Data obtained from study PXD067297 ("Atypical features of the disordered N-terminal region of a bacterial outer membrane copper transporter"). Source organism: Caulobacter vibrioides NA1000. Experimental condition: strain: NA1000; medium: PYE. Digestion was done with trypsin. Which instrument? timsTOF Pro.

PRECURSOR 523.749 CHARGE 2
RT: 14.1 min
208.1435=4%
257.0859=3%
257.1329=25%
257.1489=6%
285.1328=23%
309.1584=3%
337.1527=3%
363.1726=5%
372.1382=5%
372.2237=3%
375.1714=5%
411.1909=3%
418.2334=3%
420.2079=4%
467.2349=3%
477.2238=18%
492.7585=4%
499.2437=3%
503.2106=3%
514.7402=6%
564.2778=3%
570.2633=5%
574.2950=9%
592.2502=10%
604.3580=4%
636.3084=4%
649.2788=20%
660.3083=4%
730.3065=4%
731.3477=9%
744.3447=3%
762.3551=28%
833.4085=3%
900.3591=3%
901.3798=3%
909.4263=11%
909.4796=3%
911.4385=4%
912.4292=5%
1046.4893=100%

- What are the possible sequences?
  HFLGDGGTDK [0.99]

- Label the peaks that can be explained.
  1046.4893	p
762.3551	y8
257.1329	a2
285.1328	b2
649.2788	y7
477.2238	y5
909.4263	y9
592.2502	y6
514.7402	p-H2O++
570.2633	b5
420.2079	y4
744.3447	y8-H2O

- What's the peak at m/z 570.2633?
  The annotation at m/z 570.2633 is b5, which stands for the first 5 residues (HFLGD), charge 1+.